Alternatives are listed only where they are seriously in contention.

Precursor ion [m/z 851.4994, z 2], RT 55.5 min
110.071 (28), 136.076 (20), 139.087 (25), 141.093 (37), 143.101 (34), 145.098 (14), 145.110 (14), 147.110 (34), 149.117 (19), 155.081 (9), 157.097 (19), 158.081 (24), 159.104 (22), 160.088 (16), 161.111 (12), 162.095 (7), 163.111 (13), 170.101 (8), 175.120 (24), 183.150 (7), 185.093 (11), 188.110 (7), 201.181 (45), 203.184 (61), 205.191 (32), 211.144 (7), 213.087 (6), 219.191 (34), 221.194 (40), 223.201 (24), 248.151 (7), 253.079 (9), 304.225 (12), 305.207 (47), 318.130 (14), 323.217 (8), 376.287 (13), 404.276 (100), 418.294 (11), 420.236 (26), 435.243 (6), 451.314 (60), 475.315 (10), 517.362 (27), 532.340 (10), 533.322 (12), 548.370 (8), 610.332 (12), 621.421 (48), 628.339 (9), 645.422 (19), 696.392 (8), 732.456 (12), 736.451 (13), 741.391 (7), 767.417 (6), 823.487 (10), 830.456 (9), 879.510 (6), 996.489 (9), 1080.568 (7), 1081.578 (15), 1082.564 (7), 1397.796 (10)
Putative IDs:
* [iTRAQ8plex]-VLQSFSDGLK[iTRAQ8plex] - 0.99
Error: -4.7 ppm | Matched intensity: 26% | Cleavages seen: 8 of 9 | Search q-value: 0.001 | Neutral mass: 1700.984 Da
Peak labels: 376.287 [a1], 404.276 [b1], 451.314 [y1], 517.362 [b2], 621.421 [y3], 645.422 [b3], 732.456 [b4], 736.451 [y4], 823.487 [y5], 879.510 [b5], 1081.578 [b7]

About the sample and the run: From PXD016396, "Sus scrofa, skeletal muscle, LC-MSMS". The sample analysed here came from Sus scrofa domesticus. Weaned piglets were fed a control diet (1.31% lysine), a lysine-deficient diet (0.83%), or a lysine-deficient diet followed by rescue with the control level, to test whether satellite cells and the mTORC1 pathway mediate lysine-driven muscle growth. Longissimus dorsi muscle from day 28 was analysed by 8-plex iTRAQ proteomics, with the three diet groups multiplexed in each run. Sample details: run type: fraction series; strain: Duroc x Landrace x Large White crossbred; material: longissimus dorsi skeletal muscle; multiplexed diets: control (1.31% lysine), lysine deficiency (0.83% lysine), lysine rescue, pooled reference; fraction: 12. Proteolysis was carried out with trypsin. Peptides were fragmented with HCD and the spectra were recorded on Orbitrap Fusion.